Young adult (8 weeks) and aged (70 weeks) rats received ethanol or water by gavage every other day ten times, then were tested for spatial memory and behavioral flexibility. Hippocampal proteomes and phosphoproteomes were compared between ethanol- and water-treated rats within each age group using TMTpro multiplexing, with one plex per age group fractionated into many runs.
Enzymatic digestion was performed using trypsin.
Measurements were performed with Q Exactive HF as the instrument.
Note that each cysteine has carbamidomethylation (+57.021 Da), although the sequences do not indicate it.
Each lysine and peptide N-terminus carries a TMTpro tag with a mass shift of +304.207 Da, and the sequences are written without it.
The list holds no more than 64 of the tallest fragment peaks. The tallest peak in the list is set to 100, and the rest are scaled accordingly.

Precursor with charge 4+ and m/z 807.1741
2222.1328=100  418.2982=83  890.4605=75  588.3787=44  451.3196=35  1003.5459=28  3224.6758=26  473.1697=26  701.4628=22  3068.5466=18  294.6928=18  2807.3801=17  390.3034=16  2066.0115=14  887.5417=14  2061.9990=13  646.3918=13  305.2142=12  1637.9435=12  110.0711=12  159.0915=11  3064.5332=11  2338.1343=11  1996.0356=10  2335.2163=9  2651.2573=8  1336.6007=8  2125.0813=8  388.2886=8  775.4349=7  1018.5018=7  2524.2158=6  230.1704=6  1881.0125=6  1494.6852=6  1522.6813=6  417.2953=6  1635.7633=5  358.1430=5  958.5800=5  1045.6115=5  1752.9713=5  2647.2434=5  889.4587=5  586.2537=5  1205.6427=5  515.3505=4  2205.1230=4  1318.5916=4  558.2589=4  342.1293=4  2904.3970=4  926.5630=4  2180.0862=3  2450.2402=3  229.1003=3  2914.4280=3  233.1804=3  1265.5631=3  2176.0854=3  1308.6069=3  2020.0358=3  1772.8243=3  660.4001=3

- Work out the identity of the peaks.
  - y1 +K, 451.32
- y2 +H, 588.38
- y2(2+), 294.69
- y3 +L, 701.46
- y4 +W, 887.54
- y5 +A, 958.58
- y6 +S, 1045.61
- y7 +C, 1205.64
- y8 +K, 1637.94
- y9 +D, 1752.97
- b1 +I, 418.30
- b2 +P, 515.35
- b3 +M, 646.39
- b4 +E, 775.43
- b5 +D, 890.46
- b6 +I, 1003.55
- y13-18, 2205.12
- a1, 390.30
- int PM, 229.10
- int PED, 342.13
- int PME, 358.14
- int PMED, 473.17
- int PMEDI, 586.25
- int PEDEDK, 1018.50
- immonium H, 110.07
- immonium W, 159.09
- whole tag, 305.21

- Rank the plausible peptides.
  IPMEDIPEDEDKCSAWLHK [99%]

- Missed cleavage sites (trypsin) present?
  Yes: after K12 (1 in all).

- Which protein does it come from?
  1-acyl-sn-glycerol-3-phosphate acyltransferase delta (Agpat4, Q924S1), residues 258 to 276.

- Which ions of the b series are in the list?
  b1, b2, b3, b4, b5 and b6.